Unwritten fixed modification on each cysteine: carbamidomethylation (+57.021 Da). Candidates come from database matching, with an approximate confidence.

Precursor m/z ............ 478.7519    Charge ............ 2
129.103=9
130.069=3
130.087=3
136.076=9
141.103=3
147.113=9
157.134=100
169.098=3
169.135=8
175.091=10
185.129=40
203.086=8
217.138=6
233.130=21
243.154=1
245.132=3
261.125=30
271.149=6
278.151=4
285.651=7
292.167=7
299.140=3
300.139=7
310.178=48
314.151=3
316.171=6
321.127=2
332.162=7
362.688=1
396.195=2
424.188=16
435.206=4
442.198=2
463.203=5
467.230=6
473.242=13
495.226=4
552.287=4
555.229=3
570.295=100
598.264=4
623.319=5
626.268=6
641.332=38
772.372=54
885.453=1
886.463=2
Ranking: {"ALMAPYYK": "99%"}
PTMs: none; Theoretical neutral mass: 955.4837 Da; Precursor mass error: +5.8 ppm; From protein: Matrix metalloproteinase-28 (MMP28, Q9H239); Neutral mass: 955.489 Da; Stretches of unproven order: none
Fragment annotation:
ion	m/z
y1	147.113
y2	310.178
y3	473.242
y4	570.295
y4++	285.651
y5	641.332
y6	772.372
y7	885.453
b2	185.129
b3	316.171
y1-H2O	129.103
y1-NH3	130.087
y2-H2O	292.167
y4-H2O	552.287
a2	157.134
internal-AP-CO	141.103
internal-AP	169.098
internal-MA-CO	175.091
internal-MA	203.086
internal-LM-CO	217.138
internal-PY-CO	233.130
internal-LM	245.132
internal-PY	261.125
internal-MAP	300.139
internal-APY	332.162
internal-PYY	424.188
internal-MAPY	463.203
internal-APYY	495.226
immonium Y	136.076

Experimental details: The biological source of the sample is Homo sapiens. Proteins were proteolysed with trypsin. The fragmentation method was HCD.